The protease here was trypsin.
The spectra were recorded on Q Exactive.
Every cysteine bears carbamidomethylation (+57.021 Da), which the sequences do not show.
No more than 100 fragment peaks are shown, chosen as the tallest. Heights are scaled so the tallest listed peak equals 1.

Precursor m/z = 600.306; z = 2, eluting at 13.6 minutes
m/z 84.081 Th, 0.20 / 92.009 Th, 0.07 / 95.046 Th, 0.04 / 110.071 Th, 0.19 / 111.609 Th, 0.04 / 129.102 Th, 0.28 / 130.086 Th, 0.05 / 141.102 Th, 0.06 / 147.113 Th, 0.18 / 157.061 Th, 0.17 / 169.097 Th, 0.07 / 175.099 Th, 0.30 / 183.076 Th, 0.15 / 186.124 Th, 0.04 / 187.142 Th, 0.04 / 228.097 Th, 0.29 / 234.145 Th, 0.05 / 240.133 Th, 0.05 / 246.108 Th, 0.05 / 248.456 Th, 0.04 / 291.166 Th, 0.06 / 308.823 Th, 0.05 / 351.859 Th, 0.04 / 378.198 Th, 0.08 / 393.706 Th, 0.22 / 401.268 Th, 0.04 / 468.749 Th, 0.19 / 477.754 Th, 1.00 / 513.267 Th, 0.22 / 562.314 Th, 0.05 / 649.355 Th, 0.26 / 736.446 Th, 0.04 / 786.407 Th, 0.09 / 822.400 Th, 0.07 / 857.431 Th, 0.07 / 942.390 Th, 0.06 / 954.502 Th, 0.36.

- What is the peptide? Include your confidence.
  SSAPAHSAISGSK (99%)

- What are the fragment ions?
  {"immonium K-NH3": 84.081, "immonium H": 110.071, "y1-H2O": 129.102, "y1-NH3": 130.086, "internal AP-CO": 141.102, "y1": 147.113, "b2-H2O": 157.061, "internal AP": 169.097, "b3-H2O": 228.097, "y2": 234.145, "internal APA": 240.133, "b3": 246.108, "y3": 291.166, "y4": 378.198, "y8 2+": 393.706, "y10-H2O 2+": 468.749, "y10 2+": 477.754, "y11 2+": 513.267, "y6": 562.314, "y7": 649.355, "y8": 786.407, "b9": 822.400, "y9": 857.431, "y10": 954.502}

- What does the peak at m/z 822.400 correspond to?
  Peak m/z 822.400 -> b9: the first 9 residues (SSAPAHSAI), charge 1+.